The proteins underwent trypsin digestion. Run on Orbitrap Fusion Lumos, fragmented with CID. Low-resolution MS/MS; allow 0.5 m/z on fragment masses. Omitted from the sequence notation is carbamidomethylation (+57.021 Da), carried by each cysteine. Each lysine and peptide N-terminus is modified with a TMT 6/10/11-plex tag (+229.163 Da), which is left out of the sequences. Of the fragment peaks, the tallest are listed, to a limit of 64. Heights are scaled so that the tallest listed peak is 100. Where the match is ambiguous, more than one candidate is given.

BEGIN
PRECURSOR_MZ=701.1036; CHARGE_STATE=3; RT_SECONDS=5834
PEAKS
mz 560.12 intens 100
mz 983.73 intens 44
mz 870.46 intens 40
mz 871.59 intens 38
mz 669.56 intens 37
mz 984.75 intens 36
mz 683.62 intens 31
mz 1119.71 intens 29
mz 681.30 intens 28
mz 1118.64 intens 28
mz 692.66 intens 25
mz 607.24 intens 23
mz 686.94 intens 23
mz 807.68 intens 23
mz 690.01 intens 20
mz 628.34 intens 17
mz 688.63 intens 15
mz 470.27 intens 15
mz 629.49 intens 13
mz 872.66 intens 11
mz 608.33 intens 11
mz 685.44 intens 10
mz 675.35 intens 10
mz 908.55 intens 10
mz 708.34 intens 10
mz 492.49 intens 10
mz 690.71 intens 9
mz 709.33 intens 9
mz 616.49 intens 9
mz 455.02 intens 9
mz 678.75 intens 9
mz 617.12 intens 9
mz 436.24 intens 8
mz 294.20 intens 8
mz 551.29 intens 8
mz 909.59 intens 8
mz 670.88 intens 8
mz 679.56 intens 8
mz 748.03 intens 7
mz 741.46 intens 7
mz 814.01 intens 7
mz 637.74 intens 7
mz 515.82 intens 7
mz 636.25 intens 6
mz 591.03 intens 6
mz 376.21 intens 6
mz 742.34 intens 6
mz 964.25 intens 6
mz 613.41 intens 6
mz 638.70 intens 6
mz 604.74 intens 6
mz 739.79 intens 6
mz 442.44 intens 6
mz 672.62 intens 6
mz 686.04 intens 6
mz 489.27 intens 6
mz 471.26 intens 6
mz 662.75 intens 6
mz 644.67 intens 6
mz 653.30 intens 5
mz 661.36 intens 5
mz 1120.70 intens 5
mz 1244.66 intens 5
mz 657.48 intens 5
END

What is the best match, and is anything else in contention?
1. TIALLEIPLTVTHPVVR	0.99

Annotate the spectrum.
mz,ion
455.02,y8²⁺
470.27,y4
471.26,y4 M+1
560.12,y10²⁺
607.24,y5
608.33,y5 M+1
616.49,y11²⁺
628.34,b4
681.30,y12²⁺
688.63,b11-H2O²⁺
708.34,y6
741.46,b5
748.03,b12²⁺
807.68,b13-H2O²⁺ or y7
870.46,b6
908.55,y8
964.25,b16²⁺
983.73,b7
984.75,b7 M+1
1118.64,y10

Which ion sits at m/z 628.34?
Ion: b4. m/z: 628.34. Corresponds to the first 4 residues (TIAL), charge 1+.